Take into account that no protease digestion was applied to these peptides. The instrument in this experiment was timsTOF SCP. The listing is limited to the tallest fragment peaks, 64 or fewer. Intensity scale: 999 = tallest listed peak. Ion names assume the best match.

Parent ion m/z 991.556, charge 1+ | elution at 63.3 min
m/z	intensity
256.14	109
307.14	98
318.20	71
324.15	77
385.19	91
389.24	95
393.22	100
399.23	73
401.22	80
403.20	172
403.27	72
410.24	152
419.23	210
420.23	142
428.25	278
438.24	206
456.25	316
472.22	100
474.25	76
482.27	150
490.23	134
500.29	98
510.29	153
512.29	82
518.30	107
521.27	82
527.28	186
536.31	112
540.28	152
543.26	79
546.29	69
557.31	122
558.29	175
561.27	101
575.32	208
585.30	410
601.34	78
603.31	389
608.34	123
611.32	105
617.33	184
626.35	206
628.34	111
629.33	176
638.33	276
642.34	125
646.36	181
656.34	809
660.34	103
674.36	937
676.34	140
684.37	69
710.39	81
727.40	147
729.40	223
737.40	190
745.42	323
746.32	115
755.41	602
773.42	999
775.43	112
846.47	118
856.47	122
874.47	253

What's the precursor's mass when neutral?
M = (m/z − 1.00728) × 1 = 990.549 Da.

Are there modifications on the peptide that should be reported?
Modifications to report: none.

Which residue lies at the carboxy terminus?
V (valine).

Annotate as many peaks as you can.
318.20 y3
389.24 y4
399.23 internal PTSL
419.23 internal SLFA
428.25 a5
438.24 b5-H2O
456.25 b5
518.30 y5-H2O
536.31 y5
546.29 internal PTSLF
575.32 a6
585.30 b6-H2O
603.31 b6
617.33 internal PTSLFA
646.36 a7
656.34 b7-H2O
674.36 b7
745.42 a8
755.41 b8-H2O
773.42 b8
846.47 a9
856.47 b9-H2O
874.47 b9

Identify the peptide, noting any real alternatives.
GPTSLFAVTV 0.99

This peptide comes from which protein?
Heterogeneous nuclear ribonucleoprotein U (HNRNPU, Q00839), residues 189 to 198.